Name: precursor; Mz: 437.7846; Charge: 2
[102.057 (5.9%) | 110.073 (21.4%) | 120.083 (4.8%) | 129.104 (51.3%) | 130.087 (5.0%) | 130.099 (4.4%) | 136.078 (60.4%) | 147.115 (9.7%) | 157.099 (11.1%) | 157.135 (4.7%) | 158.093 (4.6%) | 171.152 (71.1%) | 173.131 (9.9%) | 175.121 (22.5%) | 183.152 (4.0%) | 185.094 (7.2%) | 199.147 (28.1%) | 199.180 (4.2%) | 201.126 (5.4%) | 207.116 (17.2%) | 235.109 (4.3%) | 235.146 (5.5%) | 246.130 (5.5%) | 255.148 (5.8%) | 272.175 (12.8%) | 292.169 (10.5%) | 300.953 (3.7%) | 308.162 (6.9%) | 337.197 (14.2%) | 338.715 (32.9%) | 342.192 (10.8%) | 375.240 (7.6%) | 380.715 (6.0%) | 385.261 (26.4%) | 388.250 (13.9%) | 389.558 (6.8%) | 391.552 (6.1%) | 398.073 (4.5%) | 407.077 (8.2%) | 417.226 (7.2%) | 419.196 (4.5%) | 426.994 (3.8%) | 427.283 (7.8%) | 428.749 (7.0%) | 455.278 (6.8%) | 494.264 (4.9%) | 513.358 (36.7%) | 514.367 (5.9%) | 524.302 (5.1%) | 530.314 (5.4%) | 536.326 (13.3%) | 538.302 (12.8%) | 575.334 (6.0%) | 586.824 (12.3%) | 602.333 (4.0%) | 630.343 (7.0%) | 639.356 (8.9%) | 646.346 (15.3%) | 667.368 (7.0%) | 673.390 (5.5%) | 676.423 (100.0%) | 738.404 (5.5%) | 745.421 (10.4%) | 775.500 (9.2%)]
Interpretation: VVYKIPR, 99%
Modified residues: none | Calculated monoisotopic mass: 873.5436 Da | Precursor error: +12.6 ppm | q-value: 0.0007 | Measured neutral mass: 873.555 Da | Order not shown by the fragments: none
Peak identities: y1 (175.121), y2 (272.175), y3 (385.261), y4 (513.358), y5 (676.423), y5(2+) (338.715), y6 (775.500), y6(2+) (388.250), b2 (199.147), y1-NH3 (158.093), y2-NH3 (255.148), a2 (171.152), int YK (292.169), immonium Y (136.078)

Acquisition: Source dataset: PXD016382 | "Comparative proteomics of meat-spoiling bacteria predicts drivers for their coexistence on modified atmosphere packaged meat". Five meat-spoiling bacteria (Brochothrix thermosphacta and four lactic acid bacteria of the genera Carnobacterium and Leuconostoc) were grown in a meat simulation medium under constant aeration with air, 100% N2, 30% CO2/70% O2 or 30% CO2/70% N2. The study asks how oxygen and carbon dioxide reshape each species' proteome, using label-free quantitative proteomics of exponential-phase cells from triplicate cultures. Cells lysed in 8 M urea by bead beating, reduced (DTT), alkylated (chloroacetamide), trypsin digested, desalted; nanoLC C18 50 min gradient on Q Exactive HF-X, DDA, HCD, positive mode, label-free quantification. Digestion: trypsin. These are HCD spectra acquired on Q Exactive HF-X.